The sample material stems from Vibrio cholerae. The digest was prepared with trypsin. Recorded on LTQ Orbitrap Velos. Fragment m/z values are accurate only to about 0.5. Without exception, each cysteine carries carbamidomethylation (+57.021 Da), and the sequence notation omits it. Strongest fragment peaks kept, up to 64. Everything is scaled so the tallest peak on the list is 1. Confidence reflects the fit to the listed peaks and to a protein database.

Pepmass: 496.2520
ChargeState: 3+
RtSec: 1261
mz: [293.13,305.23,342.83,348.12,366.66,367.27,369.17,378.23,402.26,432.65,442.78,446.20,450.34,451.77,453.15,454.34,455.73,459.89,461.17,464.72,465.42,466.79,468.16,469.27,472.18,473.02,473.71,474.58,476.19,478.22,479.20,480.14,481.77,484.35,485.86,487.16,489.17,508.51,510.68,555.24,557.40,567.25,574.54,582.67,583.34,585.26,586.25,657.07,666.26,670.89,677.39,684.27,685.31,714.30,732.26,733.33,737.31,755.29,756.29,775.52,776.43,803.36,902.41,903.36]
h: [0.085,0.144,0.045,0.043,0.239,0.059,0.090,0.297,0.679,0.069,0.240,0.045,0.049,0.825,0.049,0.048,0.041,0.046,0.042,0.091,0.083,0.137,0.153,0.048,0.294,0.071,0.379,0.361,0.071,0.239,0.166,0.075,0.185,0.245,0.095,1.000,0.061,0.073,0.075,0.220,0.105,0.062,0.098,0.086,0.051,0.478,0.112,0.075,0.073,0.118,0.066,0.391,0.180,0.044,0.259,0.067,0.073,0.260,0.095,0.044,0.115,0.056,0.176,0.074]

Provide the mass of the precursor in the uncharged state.
From (m/z − 1.00728) × 3 we get 1485.734 Da.

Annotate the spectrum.
451.77 -> y8++, 402.26 -> b8++, 585.26 -> b6, 684.27 -> y6, 378.23 -> y7++, 472.18 -> b5, 755.29 -> y7, 732.26 -> b7, 442.78 -> y8-H2O++, 366.66 -> b7++, 555.24 -> y5, 685.31 -> y6 isotope, 902.41 -> y8, 468.16 -> y4, 305.23 -> y3, 466.79 -> b9++, 670.89 -> b13++, 586.25 -> b6 isotope, 756.29 -> y7 isotope, 369.17 -> y7-H2O++, 903.36 -> y8 isotope, 737.31 -> y7-H2O, 473.02 -> b5 isotope, 733.33 -> b7 isotope, 567.25 -> b6-H2O, 803.36 -> b8, 469.27 -> y4 isotope, 714.30 -> b7-H2O

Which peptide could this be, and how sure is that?
VGDTVIFAESYGTK
Assignment confidence: confident

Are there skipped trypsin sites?
None present.

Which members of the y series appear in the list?
y3, y4, y5, y6, y7 and y8.